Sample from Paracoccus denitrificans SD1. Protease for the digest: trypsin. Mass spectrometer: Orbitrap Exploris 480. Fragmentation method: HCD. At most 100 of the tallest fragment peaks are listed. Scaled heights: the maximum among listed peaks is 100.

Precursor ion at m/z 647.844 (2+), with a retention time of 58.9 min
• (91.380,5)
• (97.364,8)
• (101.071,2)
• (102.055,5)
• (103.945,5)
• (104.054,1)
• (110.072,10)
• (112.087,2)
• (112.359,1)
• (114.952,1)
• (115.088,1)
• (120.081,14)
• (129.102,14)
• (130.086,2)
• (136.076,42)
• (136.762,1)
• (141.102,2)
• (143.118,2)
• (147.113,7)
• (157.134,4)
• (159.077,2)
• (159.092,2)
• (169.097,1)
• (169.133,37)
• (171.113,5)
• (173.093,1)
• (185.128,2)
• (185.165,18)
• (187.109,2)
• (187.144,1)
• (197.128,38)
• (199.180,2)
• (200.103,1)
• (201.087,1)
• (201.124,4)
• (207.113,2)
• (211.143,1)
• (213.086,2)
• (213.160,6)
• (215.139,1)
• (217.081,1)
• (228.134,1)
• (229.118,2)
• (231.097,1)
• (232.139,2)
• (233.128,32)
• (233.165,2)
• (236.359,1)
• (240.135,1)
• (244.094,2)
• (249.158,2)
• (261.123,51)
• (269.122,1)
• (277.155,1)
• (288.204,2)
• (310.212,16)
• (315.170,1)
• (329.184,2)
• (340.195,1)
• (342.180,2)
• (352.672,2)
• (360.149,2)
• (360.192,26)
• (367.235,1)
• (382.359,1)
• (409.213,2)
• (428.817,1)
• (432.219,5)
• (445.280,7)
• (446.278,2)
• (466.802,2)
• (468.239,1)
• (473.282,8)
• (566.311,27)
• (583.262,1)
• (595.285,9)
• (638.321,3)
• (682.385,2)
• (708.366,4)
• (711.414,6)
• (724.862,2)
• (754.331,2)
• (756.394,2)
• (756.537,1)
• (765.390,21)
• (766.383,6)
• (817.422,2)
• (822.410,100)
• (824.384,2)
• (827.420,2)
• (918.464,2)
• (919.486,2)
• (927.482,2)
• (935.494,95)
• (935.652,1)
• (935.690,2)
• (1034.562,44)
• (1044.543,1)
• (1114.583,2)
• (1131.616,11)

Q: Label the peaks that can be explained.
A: 432.219 [y3+], 595.285 [y4+], 708.366 [y5+], 765.390 [y6+], 822.410 [y7+], 935.494 [y8+], 1034.562 [y9+], 1131.616 [y10+], 566.311 [y10++], 261.123 [b2+], 360.192 [b3+], 918.464 [y8-NH3+], 1114.583 [y10-NH3+], 342.180 [b3-H2O+], 233.128 [a2+], 143.118 [int LG-CO], 169.133 [int PV-CO], 171.113 [int LG], 185.165 [int VL-CO], 197.128 [int PV], 213.160 [int VL], 228.134 [int LGG], 249.158 [int LY-CO], 277.155 [int LY], 310.212 [int PVL], 367.235 [int PVLG], 101.071 [imm Q], 102.055 [imm E], 112.087 [imm R-NH3], 136.076 [imm Y]

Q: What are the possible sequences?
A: YPVLGGLYQER (0.99)

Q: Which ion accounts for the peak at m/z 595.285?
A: Assignment for m/z 595.285: y4+, i.e. the last 4 residues (YQER), charge 1+.